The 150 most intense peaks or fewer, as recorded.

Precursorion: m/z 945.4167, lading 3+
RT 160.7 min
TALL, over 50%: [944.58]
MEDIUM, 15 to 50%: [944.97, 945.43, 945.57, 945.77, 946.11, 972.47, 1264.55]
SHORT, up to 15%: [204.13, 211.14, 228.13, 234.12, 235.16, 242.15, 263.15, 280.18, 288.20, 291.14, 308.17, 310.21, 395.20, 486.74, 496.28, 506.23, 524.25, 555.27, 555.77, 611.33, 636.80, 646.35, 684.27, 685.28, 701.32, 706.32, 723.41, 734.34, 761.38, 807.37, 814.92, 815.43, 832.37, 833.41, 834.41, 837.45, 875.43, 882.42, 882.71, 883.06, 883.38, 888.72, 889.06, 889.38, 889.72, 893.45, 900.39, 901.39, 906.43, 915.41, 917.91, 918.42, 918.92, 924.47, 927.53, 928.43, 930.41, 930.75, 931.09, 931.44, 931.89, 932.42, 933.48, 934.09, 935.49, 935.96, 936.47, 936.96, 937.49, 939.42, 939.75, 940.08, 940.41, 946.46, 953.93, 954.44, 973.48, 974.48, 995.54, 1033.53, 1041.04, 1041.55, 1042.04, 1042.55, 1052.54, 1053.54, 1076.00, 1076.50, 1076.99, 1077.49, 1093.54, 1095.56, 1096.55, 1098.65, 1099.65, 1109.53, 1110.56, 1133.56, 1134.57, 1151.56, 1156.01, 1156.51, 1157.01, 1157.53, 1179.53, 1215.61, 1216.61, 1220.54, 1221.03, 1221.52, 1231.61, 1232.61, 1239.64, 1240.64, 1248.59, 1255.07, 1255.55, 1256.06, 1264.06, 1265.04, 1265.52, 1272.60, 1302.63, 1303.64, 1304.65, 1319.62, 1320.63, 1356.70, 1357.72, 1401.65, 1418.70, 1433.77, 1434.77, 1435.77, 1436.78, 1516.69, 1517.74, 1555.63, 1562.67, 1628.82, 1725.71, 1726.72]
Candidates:
1. LH(+57.02)SEC(+57.02)PFGSVFDEYHPNDSAALER (55%)
2. (+57.02)-LHSEC(+57.02)PFGSVFDEYHPNDSAALER (15%)
The doubt is over which residue is modified.
Precursor neutral mass: 2833.228 Da
Peak labels, assuming the first:
972.47 y9
1264.55 y22(2+) 13C
1264.06 y22(2+)
1076.50 y19(2+) 13C
1265.04 y22(2+) 13C2
1076.00 y19(2+)
939.75 precursor-H2O(3+) 13C
308.17 b2
973.48 y9 13C
940.08 precursor-H2O(3+) 13C2
939.42 precursor-H2O(3+)
1156.51 y20(2+) 13C
1076.99 y19(2+) 13C2
684.27 b5
1156.01 y20(2+)
646.35 y6
1109.53 y10
1221.03 y21(2+) 13C
524.25 b4
1157.01 y20(2+) 13C2
1220.54 y21(2+)
395.20 b3
940.41 precursor-H2O(3+) 13C3
555.27 y10(2+)
954.44 y17(2+) 13C
280.18 a2
1725.71 b14
953.93 y17(2+)
1255.55 y11-NH3
974.48 y9 13C2
506.23 b4-H2O
931.89 b15(2+)
486.74 y9(2+)
701.32 y12(2+)
875.43 y8
636.80 y11(2+)
1272.60 y11
1726.72 b14 13C
685.28 b5 13C
832.37 y14(2+)
1401.65 y12
1516.69 y13
1562.67 b13
555.77 y10(2+) 13C
1077.49 y19(2+) 13C3
761.38 y7

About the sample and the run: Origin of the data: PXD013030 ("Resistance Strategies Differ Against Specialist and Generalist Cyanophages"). Sample conditions: organism: Synechococcus; treatment: cyanophage infection. Digest: trypsin. Instrument and fragmentation method: Q Exactive, HCD.